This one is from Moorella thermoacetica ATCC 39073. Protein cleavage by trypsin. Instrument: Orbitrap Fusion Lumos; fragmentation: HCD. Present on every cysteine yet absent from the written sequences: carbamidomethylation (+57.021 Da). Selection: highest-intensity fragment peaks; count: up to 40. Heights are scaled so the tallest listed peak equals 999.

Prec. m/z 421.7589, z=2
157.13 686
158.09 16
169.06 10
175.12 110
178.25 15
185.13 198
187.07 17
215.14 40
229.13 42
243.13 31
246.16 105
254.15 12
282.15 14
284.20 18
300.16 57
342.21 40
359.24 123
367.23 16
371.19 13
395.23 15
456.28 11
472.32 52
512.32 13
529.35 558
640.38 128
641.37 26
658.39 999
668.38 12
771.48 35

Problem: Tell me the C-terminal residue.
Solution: It is arginine (R).

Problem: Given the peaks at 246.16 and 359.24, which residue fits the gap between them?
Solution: The gap is 113.08, which matches leucine or isoleucine (L/I), residue mass 113.08.

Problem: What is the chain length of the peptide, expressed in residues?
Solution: Number of residues: 8.

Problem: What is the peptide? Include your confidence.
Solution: ALEGLLAR
Confidence: very strong, 99%

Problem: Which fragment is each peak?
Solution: 175.12 is y1 | 246.16 is y2 | 359.24 is y3 | 472.32 is y4 | 529.35 is y5 | 658.39 is y6 | 771.48 is y7 | 185.13 is b2 | 371.19 is b4 | 158.09 is y1-NH3 | 229.13 is y2-NH3 | 342.21 is y3-NH3 | 512.32 is y5-NH3 | 640.38 is y6-H2O | 641.37 is y6-NH3 | 157.13 is a2 | 169.06 is int. EG-H2O | 187.07 is int. EG | 215.14 is int. LE-CO | 243.13 is int. LE | 282.15 is int. LEG-H2O | 284.20 is int. GLL | 300.16 is int. LEG

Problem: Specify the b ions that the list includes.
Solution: b2 and b4.

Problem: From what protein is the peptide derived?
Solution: Rubrerythrin (Moth_1879, Q2RHB0), residues 130 to 137.

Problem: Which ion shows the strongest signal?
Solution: At m/z 658.39 the ion is y6, which denotes the last 6 residues (EGLLAR), charge 1+.

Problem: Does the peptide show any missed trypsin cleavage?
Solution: Zero missed sites.